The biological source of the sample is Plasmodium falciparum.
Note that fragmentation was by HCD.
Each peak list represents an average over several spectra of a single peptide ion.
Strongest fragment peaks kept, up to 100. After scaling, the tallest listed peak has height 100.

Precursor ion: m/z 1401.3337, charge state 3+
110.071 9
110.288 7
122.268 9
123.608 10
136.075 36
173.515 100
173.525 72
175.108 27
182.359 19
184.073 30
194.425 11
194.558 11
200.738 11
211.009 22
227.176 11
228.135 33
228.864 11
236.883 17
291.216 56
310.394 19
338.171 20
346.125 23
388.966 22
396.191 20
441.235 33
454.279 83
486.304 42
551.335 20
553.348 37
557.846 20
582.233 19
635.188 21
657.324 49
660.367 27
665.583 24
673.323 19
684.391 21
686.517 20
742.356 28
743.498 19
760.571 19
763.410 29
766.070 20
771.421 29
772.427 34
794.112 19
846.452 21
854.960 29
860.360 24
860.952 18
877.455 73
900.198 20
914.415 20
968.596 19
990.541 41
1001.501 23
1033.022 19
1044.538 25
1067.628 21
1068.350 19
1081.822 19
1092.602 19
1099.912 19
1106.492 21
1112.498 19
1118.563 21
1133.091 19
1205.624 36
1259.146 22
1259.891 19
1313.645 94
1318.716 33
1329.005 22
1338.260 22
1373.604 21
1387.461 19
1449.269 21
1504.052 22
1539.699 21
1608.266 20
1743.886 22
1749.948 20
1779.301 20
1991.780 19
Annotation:
y10: 1313.645
y2: 454.279
b6: 877.455
y1: 291.216
y10^2: 657.324
b3: 486.304
b7: 990.541
y3: 553.348
Y immonium: 136.075
b9: 1205.624
b10: 1318.716
b5: 763.410
y5: 771.421
y12-H2O^2: 742.356
y7: 1044.538
internal-TDE: 346.125
y4: 684.391
Rank 1: (+144.10)-LLDYNNITNIYNITDEIGC(+57.02)SMVGMPGDC(+57.02)LSMVYK(+144.10)
Est. probability: 90%
Molecular formula: C176[13C]6H289N43[15N]2O58S5 | Share of listed intensity explained: 33%